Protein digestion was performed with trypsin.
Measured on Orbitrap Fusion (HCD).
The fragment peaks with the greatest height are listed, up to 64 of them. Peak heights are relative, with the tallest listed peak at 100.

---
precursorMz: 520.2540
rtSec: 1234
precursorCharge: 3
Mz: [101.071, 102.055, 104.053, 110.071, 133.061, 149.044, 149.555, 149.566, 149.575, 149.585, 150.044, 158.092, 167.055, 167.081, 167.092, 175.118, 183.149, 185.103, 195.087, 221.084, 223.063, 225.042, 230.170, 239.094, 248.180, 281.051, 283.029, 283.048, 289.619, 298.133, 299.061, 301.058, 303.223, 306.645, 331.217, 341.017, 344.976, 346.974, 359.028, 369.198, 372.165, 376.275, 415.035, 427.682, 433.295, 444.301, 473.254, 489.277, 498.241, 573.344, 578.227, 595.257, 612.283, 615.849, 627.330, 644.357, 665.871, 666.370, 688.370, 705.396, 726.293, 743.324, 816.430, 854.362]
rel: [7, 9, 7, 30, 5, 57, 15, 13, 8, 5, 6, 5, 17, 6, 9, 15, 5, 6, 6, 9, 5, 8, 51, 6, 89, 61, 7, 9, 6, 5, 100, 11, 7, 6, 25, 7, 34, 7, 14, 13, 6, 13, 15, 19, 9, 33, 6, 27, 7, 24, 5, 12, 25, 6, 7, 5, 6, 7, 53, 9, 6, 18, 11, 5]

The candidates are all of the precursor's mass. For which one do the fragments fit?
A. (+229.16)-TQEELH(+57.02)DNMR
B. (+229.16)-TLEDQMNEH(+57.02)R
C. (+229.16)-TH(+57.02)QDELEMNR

The peptide is (+229.16)-TLEDQMNEH(+57.02)R (B). Matched b and y ions by option: 2 for A, 13 for B and 2 for C.

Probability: 90%
Explained peaks:
175.118	y1
369.198	y2
185.103	y2^2
498.241	y3
612.283	y4
306.645	y4^2
743.324	y5
372.165	y5^2
331.217	b1
444.301	b2
573.344	b3
688.370	b4
816.430	b5
158.092	y1-17
595.257	y4-17
298.133	y4-17^2
726.293	y5-17
854.362	y6-17
427.682	y6-17^2
303.223	a1
101.071	Q immonium
102.055	E immonium
104.053	M immonium
110.071	H immonium
230.170	cleaved tag